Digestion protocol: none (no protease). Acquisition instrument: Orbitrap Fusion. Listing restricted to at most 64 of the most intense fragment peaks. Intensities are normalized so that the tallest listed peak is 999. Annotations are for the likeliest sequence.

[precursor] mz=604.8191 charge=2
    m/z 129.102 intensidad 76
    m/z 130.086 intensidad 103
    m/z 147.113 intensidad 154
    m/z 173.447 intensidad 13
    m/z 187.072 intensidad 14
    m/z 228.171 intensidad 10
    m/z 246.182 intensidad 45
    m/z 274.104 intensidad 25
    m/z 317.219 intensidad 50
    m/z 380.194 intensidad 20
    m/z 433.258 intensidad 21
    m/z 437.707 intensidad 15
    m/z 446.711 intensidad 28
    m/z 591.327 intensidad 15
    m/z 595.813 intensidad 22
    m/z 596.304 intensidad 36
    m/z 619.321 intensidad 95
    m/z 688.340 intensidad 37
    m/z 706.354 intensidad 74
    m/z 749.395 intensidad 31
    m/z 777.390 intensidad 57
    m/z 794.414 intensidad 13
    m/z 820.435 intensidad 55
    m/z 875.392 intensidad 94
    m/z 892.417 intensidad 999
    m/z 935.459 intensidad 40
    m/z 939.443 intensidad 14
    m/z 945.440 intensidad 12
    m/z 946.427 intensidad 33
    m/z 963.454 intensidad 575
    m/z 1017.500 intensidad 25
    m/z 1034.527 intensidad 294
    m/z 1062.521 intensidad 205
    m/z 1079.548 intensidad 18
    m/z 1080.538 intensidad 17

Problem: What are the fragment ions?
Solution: 147.113 is y1+ | 246.182 is y2+ | 317.219 is y3+ | 939.443 is y9+ | 433.258 is b3+ | 619.321 is b5+ | 706.354 is b6+ | 777.390 is b7+ | 892.417 is b8+ | 446.711 is b8++ | 963.454 is b9+ | 1062.521 is b10+ | 129.102 is y1-H2O+ | 130.086 is y1-NH3+ | 228.171 is y2-H2O+ | 688.340 is b6-H2O+ | 380.194 is b7-H2O++ | 875.392 is b8-NH3+ | 437.707 is b8-H2O++ | 945.440 is b9-H2O+ | 946.427 is b9-NH3+ | 591.327 is a5+ | 749.395 is a7+ | 935.459 is a9+ | 1034.527 is a10+ | 595.813 is parent-H2O++ | 596.304 is parent-NH3++ | 187.072 is internal-GE | 274.104 is internal-GES

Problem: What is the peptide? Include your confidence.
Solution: RIYGESADAVK
Match confidence: 99%